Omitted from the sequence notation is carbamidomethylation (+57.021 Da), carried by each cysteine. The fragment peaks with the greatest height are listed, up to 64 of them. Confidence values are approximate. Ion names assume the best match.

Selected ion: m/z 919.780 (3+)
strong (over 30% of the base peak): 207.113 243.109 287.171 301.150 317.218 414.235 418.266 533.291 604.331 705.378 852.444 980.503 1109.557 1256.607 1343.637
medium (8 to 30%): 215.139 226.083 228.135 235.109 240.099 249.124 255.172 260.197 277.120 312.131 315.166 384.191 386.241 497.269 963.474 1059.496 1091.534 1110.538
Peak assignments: 207.113 [internal SF-CO]; 215.139 [internal IT]; 228.135 [internal LN]; 235.109 [internal SF]; 243.109 [internal NQ]; 249.124 [internal FT]; 260.197 [y2]; 277.120 [internal FE]; 301.150 [b4]; 315.166 [internal SGGI]; 317.218 [y3]; 386.241 [a5]; 414.235 [b5]; 418.266 [y4]; 497.269 [b6-H2O]; 533.291 [y5]; 604.331 [y6]; 705.378 [y7]; 852.444 [y8]; 963.474 [y9-NH3]; 980.503 [y9]; 1059.496 [b12]; 1091.534 [y10-H2O]; 1109.557 [y10]; 1256.607 [y11]; 1343.637 [y12]
Possible sequences:
- VSGGITGTEADALNQSFEQFTADTGIK | 99%
Mods: none
Molecular formula: C118H185N31O45
Share of listed intensity explained: 88%
Bond coverage: 14 of 26
Observed mass: 2756.318 Da

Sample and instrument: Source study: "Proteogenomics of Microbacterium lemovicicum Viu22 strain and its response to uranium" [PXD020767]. Source organism: Microbacterium sp. LEw-1055. Experimental condition: strain: Viu22. The peptides result from digestion with trypsin. Source instrument: Q Exactive HF.